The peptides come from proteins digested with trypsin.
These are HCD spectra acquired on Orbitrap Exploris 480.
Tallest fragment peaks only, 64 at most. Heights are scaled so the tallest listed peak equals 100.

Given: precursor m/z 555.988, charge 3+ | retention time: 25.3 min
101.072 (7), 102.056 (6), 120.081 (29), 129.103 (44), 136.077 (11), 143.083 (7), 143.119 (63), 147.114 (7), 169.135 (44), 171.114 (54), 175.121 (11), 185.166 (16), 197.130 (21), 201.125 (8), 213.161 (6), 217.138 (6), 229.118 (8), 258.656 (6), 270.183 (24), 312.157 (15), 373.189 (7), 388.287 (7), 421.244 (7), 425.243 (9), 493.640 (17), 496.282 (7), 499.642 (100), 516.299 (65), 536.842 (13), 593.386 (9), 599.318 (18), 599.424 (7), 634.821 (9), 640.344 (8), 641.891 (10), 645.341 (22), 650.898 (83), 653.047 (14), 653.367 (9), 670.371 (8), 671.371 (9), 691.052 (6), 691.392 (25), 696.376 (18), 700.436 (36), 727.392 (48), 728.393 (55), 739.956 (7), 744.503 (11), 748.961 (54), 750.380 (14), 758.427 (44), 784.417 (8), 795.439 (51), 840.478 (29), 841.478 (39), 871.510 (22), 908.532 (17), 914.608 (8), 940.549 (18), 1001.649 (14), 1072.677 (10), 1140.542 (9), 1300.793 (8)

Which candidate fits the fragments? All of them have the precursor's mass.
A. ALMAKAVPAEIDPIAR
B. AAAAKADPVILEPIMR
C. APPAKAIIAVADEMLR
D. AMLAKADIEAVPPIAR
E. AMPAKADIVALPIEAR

Option B, AAAAKADPVILEPIMR.

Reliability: 99%
Peak identities: 102.056 is immonium E, 143.083 is b2, 175.121 is y1, 258.656 is y4^2, 312.157 is DPV internal, 425.243 is DPVI internal, 516.299 is y4, 599.318 is b7, 645.341 is y5, 691.392 is y12^2, 696.376 is b8, 758.427 is y6, 795.439 is b9, 871.510 is y7, 908.532 is b10
Probably co-isolated: AVPVDLASGIEKVKLK, 3+, precursor 556.34. Ions: 147.114 is y1, 171.114 is b2, 744.503 is y6, 914.608 is y8, 1072.677 is y10, 1300.793 is y12